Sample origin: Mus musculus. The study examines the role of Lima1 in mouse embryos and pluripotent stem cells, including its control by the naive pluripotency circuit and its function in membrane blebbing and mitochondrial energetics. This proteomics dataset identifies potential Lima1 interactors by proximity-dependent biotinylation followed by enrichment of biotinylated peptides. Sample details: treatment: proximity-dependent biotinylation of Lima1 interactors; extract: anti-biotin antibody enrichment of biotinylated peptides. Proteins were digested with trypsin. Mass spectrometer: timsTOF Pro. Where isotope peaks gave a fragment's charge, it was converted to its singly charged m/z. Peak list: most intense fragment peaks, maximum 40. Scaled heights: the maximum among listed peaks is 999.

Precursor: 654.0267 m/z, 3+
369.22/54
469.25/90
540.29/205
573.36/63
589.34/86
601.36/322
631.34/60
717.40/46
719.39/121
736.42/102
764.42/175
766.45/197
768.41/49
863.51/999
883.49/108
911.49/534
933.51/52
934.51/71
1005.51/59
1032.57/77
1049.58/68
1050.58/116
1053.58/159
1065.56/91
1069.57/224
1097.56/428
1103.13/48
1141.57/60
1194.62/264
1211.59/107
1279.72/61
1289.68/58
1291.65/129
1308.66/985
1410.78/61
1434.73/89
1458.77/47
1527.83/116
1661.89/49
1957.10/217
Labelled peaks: y4 = 469.25, y5 +A = 540.29, y7 +LL = 766.45, y8 +P = 863.51, y9 +W = 1049.58, b5 = 601.36, b6 +Y = 764.42, b7 +F = 911.49, b8 +W = 1097.56, b9 +P = 1194.62, b10-H2O = 1289.68, a5 = 573.36, a6 = 736.42, a7 = 883.49, a8 = 1069.57, int. PLLAGH = 589.34
Plausible peptides:
  PIRPHYFWPLLAGHQK (prob. 90%)
Precursor mass error: -2.5 ppm | Bond coverage: 7 of 15 | Source protein: Leucine-rich PPR motif-containing protein, mitochondrial (Lrpprc, Q6PB66) | Taxon: Mus musculus | Specificity: one end was not made by the enzyme